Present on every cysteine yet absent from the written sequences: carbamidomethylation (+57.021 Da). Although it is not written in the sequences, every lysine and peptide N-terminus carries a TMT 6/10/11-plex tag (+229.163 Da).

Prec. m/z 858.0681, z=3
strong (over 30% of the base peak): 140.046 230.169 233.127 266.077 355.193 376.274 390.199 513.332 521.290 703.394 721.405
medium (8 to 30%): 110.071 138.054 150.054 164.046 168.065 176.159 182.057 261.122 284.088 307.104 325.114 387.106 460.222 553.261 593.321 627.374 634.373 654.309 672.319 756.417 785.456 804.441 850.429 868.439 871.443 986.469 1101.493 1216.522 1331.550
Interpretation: YQISM[Oxidation]PYLDDDDDENHK
Probability correct: 99%
Other possibilities: -
PTMs: oxidation on M5; Formula: C105[13C]8H168N24[15N]2O40S; Monoisotopic mass: 2571.1841 Da; Matched intensity: 49%; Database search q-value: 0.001
Annotated peaks:
immonium H: 110.071
tag ion: 230.169
y1: 376.274
y2: 513.332
b2: 521.290
y3: 627.374
b3: 634.373
b4-H2O: 703.394
b4: 721.405
y4: 756.417
b5-CH4SO: 804.441
b5-H2O: 850.429
b5: 868.439
y5: 871.443
y6: 986.469
y7: 1101.493
y8: 1216.522
y9: 1331.550

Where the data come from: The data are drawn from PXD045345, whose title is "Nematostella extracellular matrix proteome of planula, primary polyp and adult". This sample is of Nematostella vectensis origin. Recorded for this sample: material: decellularized mesoglea (extracellular matrix). The digesting enzyme was trypsin. Which instrument? Q Exactive.